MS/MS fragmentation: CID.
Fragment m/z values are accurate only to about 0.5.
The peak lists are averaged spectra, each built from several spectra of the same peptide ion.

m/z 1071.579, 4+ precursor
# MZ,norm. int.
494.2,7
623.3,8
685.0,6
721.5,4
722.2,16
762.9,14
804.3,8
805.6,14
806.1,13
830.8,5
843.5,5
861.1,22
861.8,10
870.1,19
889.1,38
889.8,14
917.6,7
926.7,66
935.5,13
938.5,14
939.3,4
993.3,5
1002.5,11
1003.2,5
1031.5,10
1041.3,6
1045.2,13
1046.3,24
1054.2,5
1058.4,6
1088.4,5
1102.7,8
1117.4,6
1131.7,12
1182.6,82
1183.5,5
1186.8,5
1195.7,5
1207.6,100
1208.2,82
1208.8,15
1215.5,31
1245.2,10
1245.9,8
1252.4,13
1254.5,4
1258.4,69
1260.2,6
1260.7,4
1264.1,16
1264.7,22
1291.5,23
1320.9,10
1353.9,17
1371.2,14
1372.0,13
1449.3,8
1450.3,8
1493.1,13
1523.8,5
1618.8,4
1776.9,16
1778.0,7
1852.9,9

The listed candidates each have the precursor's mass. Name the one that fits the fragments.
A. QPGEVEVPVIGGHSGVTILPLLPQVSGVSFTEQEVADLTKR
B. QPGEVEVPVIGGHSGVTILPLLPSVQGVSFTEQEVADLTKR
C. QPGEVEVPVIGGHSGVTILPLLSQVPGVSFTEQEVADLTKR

C fits best. Count the b and y ions that match: 20 for A, 20 for B and 25 for C.

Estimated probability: 99%
Peak labels: y22++ 1207.6 | y34+++ 1182.6 | y36+++ 1258.4 | b19-H2O++ 926.7 | y16++ 889.1 | y35+++ 1215.5 | y19++ 1046.3 | y37+++ 1291.5 | b7-NH3 or b15++ 722.2 | y23++ 1264.1 | y16 1776.9 | y22+++ 805.6 | y25++ 1371.2 | y17++ 938.5 | b9 935.5 | y28++ 1493.1 | b23-H2O++ 1131.7 | y18++ 1002.5 | b25-H2O++ 1245.2 | y24++ 1320.9 | b10-NH3 or b21-H2O++ 1031.5 | b19-NH3 1852.9 | y27++ 1449.3 | b6-NH3 623.3 | y20++ 1102.7 | b9-H2O 917.6 | b5-NH3 494.2 | y16 isotope 1778.0 | b24-H2O++ 1195.7 | y13 1523.8 | b25++ 1254.5 | b7-H2O 721.5